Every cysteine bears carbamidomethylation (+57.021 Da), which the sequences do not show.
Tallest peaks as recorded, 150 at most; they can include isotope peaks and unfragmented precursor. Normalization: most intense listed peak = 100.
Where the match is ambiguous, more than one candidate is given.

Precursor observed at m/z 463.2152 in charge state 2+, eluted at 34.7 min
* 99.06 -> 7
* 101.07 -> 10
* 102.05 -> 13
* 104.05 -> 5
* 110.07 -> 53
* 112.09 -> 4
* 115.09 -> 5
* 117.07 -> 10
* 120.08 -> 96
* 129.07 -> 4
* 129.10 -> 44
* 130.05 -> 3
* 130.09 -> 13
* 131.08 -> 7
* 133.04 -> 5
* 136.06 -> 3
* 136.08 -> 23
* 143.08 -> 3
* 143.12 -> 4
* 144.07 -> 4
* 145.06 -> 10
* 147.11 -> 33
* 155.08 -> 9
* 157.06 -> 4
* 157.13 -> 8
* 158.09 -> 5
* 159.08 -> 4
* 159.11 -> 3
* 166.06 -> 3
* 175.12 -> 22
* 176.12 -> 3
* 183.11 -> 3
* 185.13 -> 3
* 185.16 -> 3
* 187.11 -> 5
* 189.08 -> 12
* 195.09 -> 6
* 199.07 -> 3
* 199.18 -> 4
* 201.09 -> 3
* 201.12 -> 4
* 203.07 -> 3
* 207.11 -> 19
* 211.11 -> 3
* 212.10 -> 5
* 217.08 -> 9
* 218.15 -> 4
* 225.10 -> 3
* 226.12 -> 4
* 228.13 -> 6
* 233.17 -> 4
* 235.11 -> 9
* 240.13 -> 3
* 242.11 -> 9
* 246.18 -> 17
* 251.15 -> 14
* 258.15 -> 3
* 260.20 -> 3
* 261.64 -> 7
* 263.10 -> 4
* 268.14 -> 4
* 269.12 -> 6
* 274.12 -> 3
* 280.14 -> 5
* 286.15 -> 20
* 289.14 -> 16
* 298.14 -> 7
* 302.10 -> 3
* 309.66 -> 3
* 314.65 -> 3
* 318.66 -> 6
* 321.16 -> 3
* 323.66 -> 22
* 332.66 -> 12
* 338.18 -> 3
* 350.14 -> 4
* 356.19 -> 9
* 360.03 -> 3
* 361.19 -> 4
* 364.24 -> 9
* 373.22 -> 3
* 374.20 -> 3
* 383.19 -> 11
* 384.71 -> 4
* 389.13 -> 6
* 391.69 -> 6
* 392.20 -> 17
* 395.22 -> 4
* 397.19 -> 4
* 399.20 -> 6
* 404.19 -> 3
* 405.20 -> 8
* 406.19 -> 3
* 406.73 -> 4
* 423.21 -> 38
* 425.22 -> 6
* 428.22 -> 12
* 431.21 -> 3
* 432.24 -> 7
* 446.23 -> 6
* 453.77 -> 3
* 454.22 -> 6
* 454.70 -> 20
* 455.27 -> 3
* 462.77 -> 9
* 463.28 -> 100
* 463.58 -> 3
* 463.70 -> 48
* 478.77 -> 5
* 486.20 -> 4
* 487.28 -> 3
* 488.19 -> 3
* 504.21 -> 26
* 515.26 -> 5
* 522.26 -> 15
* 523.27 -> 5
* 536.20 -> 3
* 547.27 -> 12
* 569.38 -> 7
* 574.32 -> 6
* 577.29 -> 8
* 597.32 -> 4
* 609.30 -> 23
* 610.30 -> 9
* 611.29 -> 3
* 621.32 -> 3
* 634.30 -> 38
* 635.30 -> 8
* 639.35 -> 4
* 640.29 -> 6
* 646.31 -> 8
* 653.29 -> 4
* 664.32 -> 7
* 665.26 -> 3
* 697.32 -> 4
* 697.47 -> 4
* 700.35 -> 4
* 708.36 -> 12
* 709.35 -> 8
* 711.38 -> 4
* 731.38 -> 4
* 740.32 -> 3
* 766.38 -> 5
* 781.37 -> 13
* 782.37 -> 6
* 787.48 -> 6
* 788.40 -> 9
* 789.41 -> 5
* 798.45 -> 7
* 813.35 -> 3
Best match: GSFSDADVK 99%
Chemical formula: C39H60N10O16
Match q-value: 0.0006
Protein match: Thyroid hormone receptor-associated protein 3 (Thrap3, A0A8C2LF43)
Protein positions: 376-384
Precursor neutral mass: 924.416 Da
Fragment annotation: 117.07 [a2+], 120.08 [imm F], 129.10 [y1-H2O+], 130.09 [y1-NH3+], 145.06 [b2+], 147.11 [y1+], 246.18 [y2+], 274.12 [b3-H2O+], 302.10 [int(DAD)], 389.13 [int(SDAD)], 432.24 [y4+], 454.70 [precursor-NH3++], 547.27 [y5+], 634.30 [y6+], 635.30 [y6+ iso1], 781.37 [y7+], 782.37 [y7+ iso1]

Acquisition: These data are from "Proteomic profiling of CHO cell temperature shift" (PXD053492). Biological source: Cricetulus griseus. Sample conditions: strain: CHO-K1 (monoclonal antibody producing); material: cells; medium: SFM-II; treatment: 37 °C (no shift). The enzyme used for digestion was trypsin. Acquisition: HCD on Orbitrap Eclipse.